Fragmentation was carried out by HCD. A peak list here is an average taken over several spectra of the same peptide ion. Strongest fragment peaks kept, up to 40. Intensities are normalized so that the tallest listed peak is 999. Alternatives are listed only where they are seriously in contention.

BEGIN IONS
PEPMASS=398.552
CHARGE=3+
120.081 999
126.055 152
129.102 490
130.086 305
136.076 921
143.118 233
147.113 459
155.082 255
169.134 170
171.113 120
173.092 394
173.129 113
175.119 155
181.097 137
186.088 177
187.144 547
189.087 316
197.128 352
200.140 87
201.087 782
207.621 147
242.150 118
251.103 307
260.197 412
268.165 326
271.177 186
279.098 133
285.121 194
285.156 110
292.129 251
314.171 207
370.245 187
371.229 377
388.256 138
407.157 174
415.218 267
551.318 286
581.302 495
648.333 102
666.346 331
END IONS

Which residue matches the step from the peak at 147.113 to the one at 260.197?
They sit 113.084 apart, and that matches leucine or isoleucine (L/I) (residue mass 113.084).

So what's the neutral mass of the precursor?
1192.634 Da, i.e. (m/z − 1.00728) × 3.

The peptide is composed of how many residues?
Its length is 10 residues.

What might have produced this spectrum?
AEITLDYQLK (prob. 99%)

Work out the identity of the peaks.
- 129.102: y1-H2O
- 130.086: y1-NH3
- 136.076: imm. Y
- 147.113: y1
- 173.092: a2
- 201.087: b2
- 242.150: int. QL
- 251.103: int. DY-CO
- 260.197: y2
- 279.098: int. DY
- 292.129: int. YQ
- 314.171: b3
- 370.245: y3-H2O
- 371.229: y3-NH3
- 388.256: y3
- 407.157: int. DYQ
- 415.218: b4
- 551.318: y4
- 648.333: y5-H2O
- 666.346: y5

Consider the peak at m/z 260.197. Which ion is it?
The signal at m/z 260.197 is annotated y2: the last 2 residues (LK), charge 1+.

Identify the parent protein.
Peroxiredoxin OsmC (osmC, P0C0L2), residues 133 to 142.

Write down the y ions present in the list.
y1, y2, y3, y4 and y5.